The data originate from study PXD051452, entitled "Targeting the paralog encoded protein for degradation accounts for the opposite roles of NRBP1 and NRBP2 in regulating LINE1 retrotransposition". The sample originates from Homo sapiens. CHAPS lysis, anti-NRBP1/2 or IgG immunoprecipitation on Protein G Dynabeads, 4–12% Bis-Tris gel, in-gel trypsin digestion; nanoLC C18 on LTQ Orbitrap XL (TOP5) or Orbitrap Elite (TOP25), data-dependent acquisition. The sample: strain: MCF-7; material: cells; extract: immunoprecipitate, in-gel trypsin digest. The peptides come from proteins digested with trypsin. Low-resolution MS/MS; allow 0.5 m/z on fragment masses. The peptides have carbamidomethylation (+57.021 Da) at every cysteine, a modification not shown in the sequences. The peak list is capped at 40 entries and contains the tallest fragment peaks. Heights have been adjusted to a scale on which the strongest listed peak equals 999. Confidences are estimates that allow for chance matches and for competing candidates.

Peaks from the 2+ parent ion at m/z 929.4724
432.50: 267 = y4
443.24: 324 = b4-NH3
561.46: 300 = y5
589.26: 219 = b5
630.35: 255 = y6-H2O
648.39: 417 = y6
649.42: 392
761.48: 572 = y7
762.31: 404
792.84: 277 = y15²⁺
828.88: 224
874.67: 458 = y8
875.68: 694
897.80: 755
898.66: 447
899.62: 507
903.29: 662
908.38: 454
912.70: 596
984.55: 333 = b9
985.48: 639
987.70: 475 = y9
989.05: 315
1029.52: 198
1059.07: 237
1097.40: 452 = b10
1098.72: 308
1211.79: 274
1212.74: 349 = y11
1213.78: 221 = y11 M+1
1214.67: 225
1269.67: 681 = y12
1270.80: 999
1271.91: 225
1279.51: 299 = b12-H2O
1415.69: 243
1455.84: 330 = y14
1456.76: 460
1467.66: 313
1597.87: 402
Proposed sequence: (+26)-TM(ox)QGEGPQLLLSEAVSR
Chance of being right: 0.80
Precursor neutral mass: 1856.930 Da